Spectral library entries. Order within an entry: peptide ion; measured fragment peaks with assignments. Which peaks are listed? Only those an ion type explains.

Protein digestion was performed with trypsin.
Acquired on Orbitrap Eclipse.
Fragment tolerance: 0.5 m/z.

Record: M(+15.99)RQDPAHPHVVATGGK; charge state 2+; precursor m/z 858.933
129.09,16 (y1-H2O) / 244.15,33 (y3-NH3) /
433.24,20 (y5) / 532.39,26 (y6) /
543.86,38 (b9++) / 547.30,100 (b4) /
548.19,44 (b4 isotope) / 593.50,41 (b10++) /
616.35,17 (a5) / 678.43,39 (b12++) /
697.41,15 (b6-H2O) / 849.99,23 (parent-H2O++) /
852.48,64 (b7) / 853.54,32 (b7 isotope) /
865.61,56 (y9) / 1170.76,76 (y12) /
1171.76,47 (y12 isotope) / 1355.67,17 (b12)
ID confidence: secure